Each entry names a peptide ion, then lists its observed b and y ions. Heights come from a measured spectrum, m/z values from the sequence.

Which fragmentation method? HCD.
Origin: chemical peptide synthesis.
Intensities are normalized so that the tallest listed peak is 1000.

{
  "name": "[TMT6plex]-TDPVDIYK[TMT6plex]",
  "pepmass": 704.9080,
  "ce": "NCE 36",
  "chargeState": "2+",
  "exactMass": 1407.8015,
  "mz": [331.218, 376.276, 446.245, 539.339, 543.298, 642.366, 652.423, 757.393, 767.450, 866.518, 870.477, 963.571, 1033.540, 1078.598],
  "height": [110, 190, 1000, 210, 20, 50, 340, 360, 120, 30, 70, 620, 40, 70],
  "ion": ["b1", "y1", "b2", "y2", "b3", "b4", "y3", "b5", "y4", "y5", "b6", "y6", "b7", "y7"]
}

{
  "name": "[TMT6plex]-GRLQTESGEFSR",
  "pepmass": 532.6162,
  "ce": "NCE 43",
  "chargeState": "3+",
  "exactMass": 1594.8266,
  "mz": [175.119, 222.150, 262.151, 278.692, 287.192, 342.721, 393.245, 409.219, 443.293, 457.766, 501.283, 529.793, 538.262, 556.377, 577.278, 594.315, 595.283, 667.849, 682.315, 711.365, 811.358, 912.406, 1040.464, 1058.579, 1153.548, 1187.622],
  "height": [1000, 400, 190, 60, 70, 80, 50, 520, 40, 230, 140, 410, 70, 220, 20, 710, 270, 80, 490, 90, 170, 160, 60, 30, 40, 50],
  "ion": ["y1", "b2^2", "y2", "b3^2", "b1", "b4^2", "b5^2", "y3", "b2", "b6^2", "b7^2", "b8^2", "y4", "b3", "y10^2", "b9^2", "y5", "b10^2", "y6", "b11^2", "y7", "y8", "y9", "b8", "y10", "b9"]
}

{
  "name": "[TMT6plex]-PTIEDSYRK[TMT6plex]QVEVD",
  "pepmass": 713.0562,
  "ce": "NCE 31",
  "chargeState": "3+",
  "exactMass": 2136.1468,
  "mz": [676.872, 785.424],
  "height": [1000, 500],
  "ion": ["y9^2", "b5"]
}

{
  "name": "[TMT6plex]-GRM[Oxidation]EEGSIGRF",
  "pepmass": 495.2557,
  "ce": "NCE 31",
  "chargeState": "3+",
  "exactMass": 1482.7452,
  "mz": [166.086, 222.150, 246.650, 287.192, 295.668, 322.187, 360.189, 379.209, 424.710, 492.293, 496.737, 553.279, 579.325, 581.790, 636.346, 765.389, 894.432],
  "height": [200, 260, 20, 20, 60, 20, 120, 360, 110, 310, 230, 190, 280, 230, 1000, 370, 230],
  "ion": ["y1", "b2^2", "y4^2", "b1", "b3^2", "y2", "b4^2", "y3", "b5^2", "y4", "b7^2", "b8^2", "y5", "b9^2", "y6", "y7", "y8"]
}

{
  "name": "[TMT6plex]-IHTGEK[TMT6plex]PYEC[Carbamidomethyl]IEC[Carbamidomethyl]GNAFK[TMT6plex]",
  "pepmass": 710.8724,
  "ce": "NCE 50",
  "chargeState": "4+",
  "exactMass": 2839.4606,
  "mz": [240.660, 291.184, 319.695, 343.254, 375.566, 376.276, 384.216, 407.917, 462.271, 480.313, 523.344, 562.845, 581.361, 594.381, 611.371, 638.382, 692.903, 708.424, 757.424, 765.446, 767.425, 925.476, 1037.529, 1038.518, 1167.603],
  "height": [110, 60, 70, 680, 120, 1000, 90, 30, 10, 380, 510, 290, 80, 180, 20, 70, 40, 40, 70, 90, 210, 20, 20, 10, 20],
  "ion": ["b2^2", "b3^2", "b4^2", "b1", "b6^3", "y1", "b5^2", "b7^3", "b8^3", "b2", "y2", "b6^2", "b3", "y3", "b7^2", "b4", "b8^2", "y4", "b9^2", "y5", "b5", "y6", "y13^2", "b13^2", "y8"]
}

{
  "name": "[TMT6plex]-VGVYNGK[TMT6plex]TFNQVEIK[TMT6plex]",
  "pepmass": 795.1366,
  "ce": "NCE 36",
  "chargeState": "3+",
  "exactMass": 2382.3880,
  "mz": [329.239, 376.276, 386.260, 485.328, 489.360, 588.861, 618.402, 639.385, 648.392, 712.919, 717.471, 762.435, 769.940, 782.977, 811.488, 819.456, 833.969, 845.529, 868.509, 883.504, 948.025, 950.041, 959.572, 999.575, 1004.567, 1028.086, 1106.641, 1207.688],
  "height": [570, 1000, 420, 440, 590, 280, 510, 250, 160, 170, 310, 170, 350, 40, 160, 80, 360, 130, 100, 200, 280, 170, 140, 40, 100, 240, 160, 80],
  "ion": ["b1", "y1", "b2", "b3", "y2", "b7^2", "y3", "b8^2", "b4", "b9^2", "y4", "b5", "b10^2", "y9^2", "y10^2", "b6", "b11^2", "y5", "y11^2", "b12^2", "b13^2", "y12^2", "y6", "y13^2", "b14^2", "y14^2", "y7", "y8"]
}

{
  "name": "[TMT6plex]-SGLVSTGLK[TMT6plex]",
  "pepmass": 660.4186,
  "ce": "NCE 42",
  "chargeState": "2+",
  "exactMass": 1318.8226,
  "mz": [317.202, 374.224, 376.276, 487.308, 489.360, 546.381, 586.376, 647.429, 673.408, 734.461, 774.456, 831.477, 833.529, 944.561, 946.613, 1003.635],
  "height": [340, 640, 710, 1000, 140, 350, 460, 220, 230, 410, 100, 160, 140, 70, 30, 70],
  "ion": ["b1", "b2", "y1", "b3", "y2", "y3", "b4", "y4", "b5", "y5", "b6", "b7", "y6", "b8", "y7", "y8"]
}

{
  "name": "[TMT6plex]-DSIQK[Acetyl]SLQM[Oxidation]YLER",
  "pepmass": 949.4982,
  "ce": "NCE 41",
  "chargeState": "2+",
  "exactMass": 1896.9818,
  "mz": [175.119, 304.162, 345.197, 417.246, 432.229, 465.758, 545.313, 580.309, 673.372, 843.477, 930.509, 1043.593, 1171.652],
  "height": [940, 140, 880, 130, 1000, 70, 620, 220, 730, 410, 370, 130, 70],
  "ion": ["y1", "y2", "b1", "y3", "b2", "b6^2", "b3", "y4", "b4", "b5", "b6", "b7", "b8"]
}

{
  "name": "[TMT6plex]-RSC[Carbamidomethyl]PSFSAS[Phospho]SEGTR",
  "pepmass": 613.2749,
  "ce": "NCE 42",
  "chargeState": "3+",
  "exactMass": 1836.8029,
  "mz": [175.119, 237.155, 276.167, 317.171, 333.188, 365.697, 409.213, 462.231, 473.303, 482.747, 526.263, 549.263, 561.782, 633.334, 817.419],
  "height": [1000, 90, 70, 200, 600, 110, 490, 110, 190, 230, 400, 190, 120, 100, 100],
  "ion": ["y1", "b2^2", "y2", "b3^2", "y3", "b4^2", "b5^2", "y4", "b2", "b6^2", "b7^2", "y5", "b8^2", "b3", "b5"]
}

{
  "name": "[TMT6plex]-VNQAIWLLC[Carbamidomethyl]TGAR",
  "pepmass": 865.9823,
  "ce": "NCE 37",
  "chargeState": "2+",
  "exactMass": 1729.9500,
  "mz": [175.119, 246.156, 303.178, 329.239, 404.225, 443.282, 564.256, 571.340, 642.377, 677.340, 755.461, 790.424, 941.541, 976.503, 1054.625, 1089.587, 1160.625, 1167.709, 1288.683, 1327.739, 1402.726, 1485.809, 1556.846],
  "height": [640, 30, 100, 670, 170, 360, 190, 570, 880, 230, 1000, 300, 510, 580, 390, 340, 400, 180, 200, 40, 710, 30, 130],
  "ion": ["y1", "y2", "y3", "b1", "y4", "b2", "y5", "b3", "b4", "y6", "b5", "y7", "b6", "y8", "b7", "y9", "y10", "b8", "y11", "b9", "y12", "b11", "b12"]
}

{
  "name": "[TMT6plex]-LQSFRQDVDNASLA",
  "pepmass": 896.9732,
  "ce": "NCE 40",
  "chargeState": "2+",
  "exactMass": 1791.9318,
  "mz": [203.139, 343.254, 471.313, 552.804, 558.345, 602.338, 659.851, 705.413, 716.873, 752.391, 795.907, 852.449, 1104.600, 1318.695, 1322.634, 1432.738, 1450.692],
  "height": [80, 300, 230, 810, 190, 80, 1000, 200, 530, 160, 140, 40, 110, 120, 40, 40, 20],
  "ion": ["y2", "b1", "b2", "b7^2", "b3", "b8^2", "b9^2", "b4", "b10^2", "b11^2", "b12^2", "b13^2", "b7", "b9", "y12", "b10", "y13"]
}

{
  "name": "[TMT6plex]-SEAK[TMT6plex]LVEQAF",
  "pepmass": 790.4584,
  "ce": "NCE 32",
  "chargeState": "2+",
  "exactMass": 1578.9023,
  "mz": [166.086, 237.123, 317.202, 365.182, 446.245, 494.316, 517.282, 543.850, 608.371, 672.400, 707.919, 874.540, 987.624, 1063.635, 1086.692, 1134.672, 1215.735, 1263.715],
  "height": [40, 20, 50, 20, 100, 270, 40, 440, 690, 1000, 620, 40, 50, 20, 50, 40, 60, 20],
  "ion": ["y1", "y2", "b1", "y3", "b2", "b5^2", "b3", "b6^2", "b7^2", "b8^2", "b9^2", "b4", "b5", "y7", "b6", "y8", "b7", "y9"]
}

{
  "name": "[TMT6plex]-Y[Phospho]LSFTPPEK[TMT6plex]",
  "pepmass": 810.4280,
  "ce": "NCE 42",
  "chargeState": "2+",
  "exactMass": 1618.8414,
  "mz": [350.216, 376.276, 473.200, 505.318, 586.284, 602.371, 673.316, 699.424, 800.472, 820.384, 921.432, 947.540, 1034.572, 1147.656],
  "height": [30, 560, 750, 120, 220, 480, 220, 1000, 90, 130, 40, 10, 20, 10],
  "ion": ["y4^2", "y1", "b1", "y2", "b2", "y3", "b3", "y4", "y5", "b4", "b5", "y6", "y7", "y8"]
}

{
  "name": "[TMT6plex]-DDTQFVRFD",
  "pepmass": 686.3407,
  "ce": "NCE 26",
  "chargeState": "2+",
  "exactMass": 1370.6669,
  "mz": [281.113, 345.197, 437.214, 460.224, 536.283, 546.288, 561.272, 619.822, 683.351, 689.330, 811.410, 836.399, 912.457, 935.467, 1027.484],
  "height": [130, 210, 70, 790, 50, 1000, 50, 950, 60, 290, 50, 270, 720, 190, 180],
  "ion": ["y2", "b1", "y3", "b2", "y4", "b7^2", "b3", "b8^2", "y5", "b4", "y6", "b5", "y7", "b6", "y8"]
}